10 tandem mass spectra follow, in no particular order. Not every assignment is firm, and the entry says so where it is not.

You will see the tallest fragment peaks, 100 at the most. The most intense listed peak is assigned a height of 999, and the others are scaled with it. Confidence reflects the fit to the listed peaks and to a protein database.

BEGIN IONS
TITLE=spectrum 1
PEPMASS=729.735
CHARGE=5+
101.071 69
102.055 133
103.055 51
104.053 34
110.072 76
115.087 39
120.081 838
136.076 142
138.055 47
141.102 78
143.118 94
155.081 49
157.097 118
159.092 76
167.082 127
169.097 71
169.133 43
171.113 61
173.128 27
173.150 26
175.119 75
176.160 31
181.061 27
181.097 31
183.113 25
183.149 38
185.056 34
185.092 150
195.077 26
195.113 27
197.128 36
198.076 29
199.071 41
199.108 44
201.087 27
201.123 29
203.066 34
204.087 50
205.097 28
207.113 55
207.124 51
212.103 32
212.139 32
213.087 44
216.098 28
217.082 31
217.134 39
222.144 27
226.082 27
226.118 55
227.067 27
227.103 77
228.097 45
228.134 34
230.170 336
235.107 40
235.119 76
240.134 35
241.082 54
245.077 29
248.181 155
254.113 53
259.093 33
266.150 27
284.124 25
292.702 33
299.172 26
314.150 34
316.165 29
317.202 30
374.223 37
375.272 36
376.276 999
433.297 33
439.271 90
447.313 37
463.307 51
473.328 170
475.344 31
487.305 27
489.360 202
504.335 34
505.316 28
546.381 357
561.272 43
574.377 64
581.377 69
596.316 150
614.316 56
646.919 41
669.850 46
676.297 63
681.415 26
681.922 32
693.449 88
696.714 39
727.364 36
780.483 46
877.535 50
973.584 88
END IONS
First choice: unidentified

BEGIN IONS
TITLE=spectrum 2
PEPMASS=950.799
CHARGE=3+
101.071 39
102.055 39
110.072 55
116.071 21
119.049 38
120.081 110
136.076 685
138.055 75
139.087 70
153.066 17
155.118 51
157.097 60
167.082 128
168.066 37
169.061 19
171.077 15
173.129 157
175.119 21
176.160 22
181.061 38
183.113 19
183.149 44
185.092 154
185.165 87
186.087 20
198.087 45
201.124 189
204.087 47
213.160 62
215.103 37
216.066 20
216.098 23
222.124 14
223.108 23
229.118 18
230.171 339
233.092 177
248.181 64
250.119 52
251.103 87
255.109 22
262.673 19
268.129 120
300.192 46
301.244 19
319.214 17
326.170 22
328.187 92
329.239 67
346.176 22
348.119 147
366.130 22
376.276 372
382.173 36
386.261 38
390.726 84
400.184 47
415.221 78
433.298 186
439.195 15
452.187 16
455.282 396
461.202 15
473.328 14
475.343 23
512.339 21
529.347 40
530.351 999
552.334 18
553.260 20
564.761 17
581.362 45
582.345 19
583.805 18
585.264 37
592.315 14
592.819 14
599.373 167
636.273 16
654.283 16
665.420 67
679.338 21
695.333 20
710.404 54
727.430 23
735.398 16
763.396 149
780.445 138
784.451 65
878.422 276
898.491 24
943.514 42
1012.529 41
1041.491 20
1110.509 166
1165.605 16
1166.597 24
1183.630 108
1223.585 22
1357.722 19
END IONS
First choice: no reliable match

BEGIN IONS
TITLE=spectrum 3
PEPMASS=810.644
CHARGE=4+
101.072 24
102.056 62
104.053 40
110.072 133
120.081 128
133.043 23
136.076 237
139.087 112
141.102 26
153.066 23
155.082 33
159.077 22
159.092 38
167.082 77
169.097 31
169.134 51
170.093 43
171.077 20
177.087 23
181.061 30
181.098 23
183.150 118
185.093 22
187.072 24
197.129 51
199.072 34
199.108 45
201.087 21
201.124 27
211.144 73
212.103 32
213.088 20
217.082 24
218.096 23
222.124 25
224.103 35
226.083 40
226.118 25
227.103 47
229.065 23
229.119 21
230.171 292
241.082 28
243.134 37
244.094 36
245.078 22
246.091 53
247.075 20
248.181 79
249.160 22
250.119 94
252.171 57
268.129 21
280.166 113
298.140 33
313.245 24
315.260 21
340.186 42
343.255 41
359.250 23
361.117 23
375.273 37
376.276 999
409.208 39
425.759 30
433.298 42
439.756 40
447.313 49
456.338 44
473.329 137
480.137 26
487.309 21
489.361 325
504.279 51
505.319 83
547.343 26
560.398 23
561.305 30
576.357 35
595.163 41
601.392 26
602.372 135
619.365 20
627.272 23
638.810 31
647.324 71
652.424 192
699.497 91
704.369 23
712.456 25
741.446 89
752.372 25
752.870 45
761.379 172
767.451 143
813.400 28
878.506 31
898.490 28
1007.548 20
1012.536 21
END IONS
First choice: not identified

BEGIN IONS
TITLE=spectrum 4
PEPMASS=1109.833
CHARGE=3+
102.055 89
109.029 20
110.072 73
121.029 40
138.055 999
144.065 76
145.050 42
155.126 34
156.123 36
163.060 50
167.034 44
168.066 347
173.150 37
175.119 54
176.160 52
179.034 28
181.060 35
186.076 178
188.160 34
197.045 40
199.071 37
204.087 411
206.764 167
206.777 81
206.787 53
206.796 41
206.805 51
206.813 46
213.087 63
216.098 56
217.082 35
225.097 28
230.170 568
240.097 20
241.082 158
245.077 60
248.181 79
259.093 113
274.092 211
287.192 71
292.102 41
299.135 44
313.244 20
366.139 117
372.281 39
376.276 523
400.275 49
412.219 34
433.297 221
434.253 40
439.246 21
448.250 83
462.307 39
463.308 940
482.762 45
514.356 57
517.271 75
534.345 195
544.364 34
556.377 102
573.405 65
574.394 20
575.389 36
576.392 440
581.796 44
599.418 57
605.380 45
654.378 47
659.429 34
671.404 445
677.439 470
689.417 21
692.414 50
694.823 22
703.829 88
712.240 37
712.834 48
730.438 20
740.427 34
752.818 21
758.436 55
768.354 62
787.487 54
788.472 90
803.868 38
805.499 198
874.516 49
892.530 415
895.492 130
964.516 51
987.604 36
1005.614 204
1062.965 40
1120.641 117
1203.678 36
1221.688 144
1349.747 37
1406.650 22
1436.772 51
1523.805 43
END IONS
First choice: no peptide assigned

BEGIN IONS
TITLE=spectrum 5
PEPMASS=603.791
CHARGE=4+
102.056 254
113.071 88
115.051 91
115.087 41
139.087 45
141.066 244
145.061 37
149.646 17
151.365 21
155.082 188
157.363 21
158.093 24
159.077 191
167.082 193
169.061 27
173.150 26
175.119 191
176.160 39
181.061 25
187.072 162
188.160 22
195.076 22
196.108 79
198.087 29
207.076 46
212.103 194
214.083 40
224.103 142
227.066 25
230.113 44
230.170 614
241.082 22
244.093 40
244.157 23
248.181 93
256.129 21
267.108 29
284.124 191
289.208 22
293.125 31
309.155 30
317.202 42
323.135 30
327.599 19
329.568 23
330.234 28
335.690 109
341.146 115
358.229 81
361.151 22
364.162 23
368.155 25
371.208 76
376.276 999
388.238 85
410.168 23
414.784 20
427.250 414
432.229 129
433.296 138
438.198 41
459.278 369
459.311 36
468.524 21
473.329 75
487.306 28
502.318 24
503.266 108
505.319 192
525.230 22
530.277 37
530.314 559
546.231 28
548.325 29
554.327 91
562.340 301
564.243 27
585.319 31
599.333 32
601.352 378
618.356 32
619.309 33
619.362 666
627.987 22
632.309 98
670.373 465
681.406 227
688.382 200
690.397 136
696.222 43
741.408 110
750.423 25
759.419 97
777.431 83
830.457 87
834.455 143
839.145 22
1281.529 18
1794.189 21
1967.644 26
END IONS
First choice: [+229.1629]-SAAAASAASGS[+79.9663]PGPGEGSAGGEK[+229.1629] (prob. 75%) / [+229.1629]-SAAAASAAS[+79.9663]GSPGPGEGSAGGEK[+229.1629] (prob. 25%)
The peaks do not settle the modification site.
Labelled peaks for the first candidate: 376.276: y1; 619.362: y4; 230.170: tag ion; 530.314: b4; 670.373: b6-H2O; 601.352: b5; 459.278: b3; 562.340: y3; 102.056: imm(E); 141.066: int(AS-H2O); 688.382: b6; 212.103: int(GPG); 505.319: y2; 159.077: int(AS); 284.124: int(PGE); 155.082: int(PG); 187.072: int(GE); 834.455: y7; 690.397: y5; 341.146: int(GPGE); 741.408: b7-H2O; 759.419: b7; 115.051: int(GG); 830.457: b8; 388.238: b2; 777.431: y6; 230.113: int(AAS); 317.202: b1; 438.198: int(PGPGE); 244.093: int(GEG); 145.061: int(SG); 309.155: int(PGPG); 487.306: y2-H2O; 169.061: int(GE-H2O); 502.318: a4; 244.157: y2-H2O 2+; 289.208: a1

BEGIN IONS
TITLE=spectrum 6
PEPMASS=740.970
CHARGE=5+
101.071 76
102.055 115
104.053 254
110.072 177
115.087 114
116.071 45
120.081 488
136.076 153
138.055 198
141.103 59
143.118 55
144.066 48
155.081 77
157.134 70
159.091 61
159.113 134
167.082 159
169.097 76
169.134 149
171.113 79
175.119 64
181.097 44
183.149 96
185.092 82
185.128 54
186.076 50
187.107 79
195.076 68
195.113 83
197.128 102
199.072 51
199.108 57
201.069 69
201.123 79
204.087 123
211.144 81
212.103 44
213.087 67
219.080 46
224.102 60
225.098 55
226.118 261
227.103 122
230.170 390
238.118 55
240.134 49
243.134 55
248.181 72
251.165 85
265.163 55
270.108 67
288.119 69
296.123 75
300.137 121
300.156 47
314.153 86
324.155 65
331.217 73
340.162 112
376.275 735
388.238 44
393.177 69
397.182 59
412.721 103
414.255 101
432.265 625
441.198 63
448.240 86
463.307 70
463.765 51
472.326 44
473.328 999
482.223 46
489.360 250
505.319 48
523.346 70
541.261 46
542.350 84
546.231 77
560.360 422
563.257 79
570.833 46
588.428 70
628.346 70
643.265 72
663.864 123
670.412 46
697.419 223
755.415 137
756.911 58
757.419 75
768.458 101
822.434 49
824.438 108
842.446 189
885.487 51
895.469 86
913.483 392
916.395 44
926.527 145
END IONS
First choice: no reliable match

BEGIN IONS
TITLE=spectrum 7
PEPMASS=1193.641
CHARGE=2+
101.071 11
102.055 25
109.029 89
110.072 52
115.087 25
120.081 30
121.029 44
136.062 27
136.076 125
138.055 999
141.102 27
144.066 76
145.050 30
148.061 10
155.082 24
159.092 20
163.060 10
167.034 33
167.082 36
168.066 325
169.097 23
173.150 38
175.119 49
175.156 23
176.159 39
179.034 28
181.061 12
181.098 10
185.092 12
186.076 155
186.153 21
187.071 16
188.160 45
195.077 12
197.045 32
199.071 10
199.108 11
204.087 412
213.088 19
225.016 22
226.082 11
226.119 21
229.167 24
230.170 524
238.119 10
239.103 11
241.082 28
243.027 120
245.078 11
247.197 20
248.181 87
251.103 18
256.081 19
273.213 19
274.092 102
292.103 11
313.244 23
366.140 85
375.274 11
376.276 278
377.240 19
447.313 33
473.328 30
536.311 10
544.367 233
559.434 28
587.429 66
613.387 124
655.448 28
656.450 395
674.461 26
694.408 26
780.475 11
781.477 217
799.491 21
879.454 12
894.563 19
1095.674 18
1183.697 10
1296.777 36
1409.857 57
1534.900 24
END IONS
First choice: [+229.1629]-K[+229.1629]S[+79.9663]PPTTMLLPAS[+79.9663]PAK[+229.1629] (prob. 80%) / [+229.1629]-K[+229.1629]SPPTT[+79.9663]MLLPAS[+79.9663]PAK[+229.1629] (prob. 10%) / [+229.1629]-K[+229.1629]SPPT[+79.9663]TMLLPAS[+79.9663]PAK[+229.1629] (prob. 5%)
The peaks do not settle the modification site.
Labelled peaks for the first candidate: 230.170: tag ion; 656.450: b2-H3PO4; 376.276: y1; 544.367: y3; 781.477: y6-H3PO4; 613.387: y4-H3PO4; 587.429: b1; 1409.857: b9-H3PO4; 1296.777: b8-H3PO4; 447.313: y2; 559.434: a1; 1534.900: y13-H3PO4; 894.563: y7-H3PO4; 879.454: y6; 1183.697: b7-H3PO4

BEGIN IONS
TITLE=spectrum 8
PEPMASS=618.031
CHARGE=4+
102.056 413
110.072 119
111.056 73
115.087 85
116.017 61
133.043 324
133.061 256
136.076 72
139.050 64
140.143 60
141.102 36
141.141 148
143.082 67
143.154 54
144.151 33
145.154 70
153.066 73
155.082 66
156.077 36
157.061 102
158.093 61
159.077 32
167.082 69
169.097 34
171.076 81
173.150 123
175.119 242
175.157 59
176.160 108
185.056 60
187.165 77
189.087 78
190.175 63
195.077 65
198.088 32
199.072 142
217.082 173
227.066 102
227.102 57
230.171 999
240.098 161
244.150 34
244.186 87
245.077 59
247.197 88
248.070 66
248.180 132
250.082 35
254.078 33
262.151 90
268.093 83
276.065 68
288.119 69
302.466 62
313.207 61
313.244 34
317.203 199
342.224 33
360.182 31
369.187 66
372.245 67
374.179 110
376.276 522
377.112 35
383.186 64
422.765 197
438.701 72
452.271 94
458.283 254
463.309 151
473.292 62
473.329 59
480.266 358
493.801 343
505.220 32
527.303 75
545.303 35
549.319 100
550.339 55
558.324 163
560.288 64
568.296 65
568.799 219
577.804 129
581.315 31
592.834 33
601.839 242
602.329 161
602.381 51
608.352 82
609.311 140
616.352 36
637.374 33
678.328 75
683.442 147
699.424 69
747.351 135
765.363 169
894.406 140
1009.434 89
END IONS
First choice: [+229.1629]-SYESS[+79.9663]EDC[+57.0215]SEAAGSPARK[+229.1629] (prob. 50%) / [+229.1629]-SYES[+79.9663]SEDC[+57.0215]SEAAGSPARK[+229.1629] (prob. 45%)
The peaks do not settle the modification site.
Labelled peaks for the first candidate: 230.171: tag ion; 376.276: y1; 102.056: imm(E); 480.266: b2; 493.801: y8 2+; 133.043: imm(C(cam)); 458.283: y7 2+; 601.839: y10 2+; 317.203: b1; 422.765: y6 2+; 765.363: b5-H3PO4; 558.324: y9 2+; 683.442: y4-NH3; 609.311: b3; 894.406: b6-H3PO4; 549.319: y9-H2O 2+; 452.271: a2; 1009.434: b7-H3PO4; 678.328: b4-H2O; 136.076: imm(Y); 288.119: int(SEA); 377.112: int(C[+57.0215]SE); 592.834: y10-H2O 2+; 342.224: y4-NH3 2+; 581.315: a3

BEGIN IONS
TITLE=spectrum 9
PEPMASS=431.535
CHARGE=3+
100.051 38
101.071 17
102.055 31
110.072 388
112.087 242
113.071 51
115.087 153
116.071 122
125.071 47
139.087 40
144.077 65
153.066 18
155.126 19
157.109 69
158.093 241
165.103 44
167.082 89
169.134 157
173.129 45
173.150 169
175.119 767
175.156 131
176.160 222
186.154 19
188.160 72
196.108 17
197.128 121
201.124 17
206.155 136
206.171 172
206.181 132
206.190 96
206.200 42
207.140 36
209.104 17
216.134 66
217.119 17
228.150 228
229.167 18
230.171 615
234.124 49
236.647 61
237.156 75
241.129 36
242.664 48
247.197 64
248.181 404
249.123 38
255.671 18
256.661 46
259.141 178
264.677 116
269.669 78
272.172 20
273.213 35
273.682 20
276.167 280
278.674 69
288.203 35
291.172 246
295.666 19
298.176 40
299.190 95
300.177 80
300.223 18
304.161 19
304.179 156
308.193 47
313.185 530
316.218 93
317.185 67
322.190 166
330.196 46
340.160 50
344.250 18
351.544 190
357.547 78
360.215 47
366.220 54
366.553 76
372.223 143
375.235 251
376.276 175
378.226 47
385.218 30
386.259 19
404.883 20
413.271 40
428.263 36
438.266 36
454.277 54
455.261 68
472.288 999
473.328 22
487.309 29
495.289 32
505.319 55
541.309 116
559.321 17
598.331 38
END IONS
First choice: [+229.1629]-S[+79.9663]RTS[+79.9663]PVTR (prob. 85%) / [+229.1629]-SRT[+79.9663]S[+79.9663]PVTR (prob. 10%)
The peaks do not settle the modification site.
Order not fixed by the main ion series: S1-S4
Labelled peaks for the first candidate: 472.288: y4; 175.119: y1; 230.171: tag ion; 276.167: y2; 375.235: y3; 112.087: imm(R-NH3); 158.093: y1-NH3; 228.150: b2-H3PO4 2+; 259.141: y2-NH3; 541.309: y5-H3PO4; 157.109: y1-H2O; 278.674: b3-H3PO4 2+; 455.261: y4-NH3; 236.647: y4 2+; 454.277: y4-H2O; 298.176: int(PVT)

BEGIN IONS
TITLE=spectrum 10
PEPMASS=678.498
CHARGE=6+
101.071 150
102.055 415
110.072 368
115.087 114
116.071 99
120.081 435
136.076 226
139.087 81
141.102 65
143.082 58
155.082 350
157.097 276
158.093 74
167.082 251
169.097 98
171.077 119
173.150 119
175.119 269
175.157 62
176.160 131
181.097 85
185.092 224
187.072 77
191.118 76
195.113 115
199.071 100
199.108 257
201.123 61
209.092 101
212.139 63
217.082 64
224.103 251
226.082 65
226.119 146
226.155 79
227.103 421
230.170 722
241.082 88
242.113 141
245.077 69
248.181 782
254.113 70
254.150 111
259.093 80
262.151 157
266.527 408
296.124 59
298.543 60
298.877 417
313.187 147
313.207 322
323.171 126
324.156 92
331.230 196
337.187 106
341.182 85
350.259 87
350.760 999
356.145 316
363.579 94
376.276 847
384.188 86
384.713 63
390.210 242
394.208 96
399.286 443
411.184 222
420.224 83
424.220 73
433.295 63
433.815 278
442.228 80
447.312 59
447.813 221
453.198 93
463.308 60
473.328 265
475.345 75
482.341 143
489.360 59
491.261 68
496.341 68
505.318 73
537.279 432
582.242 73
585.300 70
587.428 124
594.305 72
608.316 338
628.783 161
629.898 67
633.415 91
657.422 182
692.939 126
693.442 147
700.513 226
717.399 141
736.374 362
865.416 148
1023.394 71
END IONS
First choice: unidentified

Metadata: The sample comes from Homo sapiens. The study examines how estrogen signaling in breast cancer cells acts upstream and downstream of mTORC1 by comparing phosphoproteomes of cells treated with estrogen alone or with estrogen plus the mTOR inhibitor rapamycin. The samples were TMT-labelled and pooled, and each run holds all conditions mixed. The data come from Q Exactive.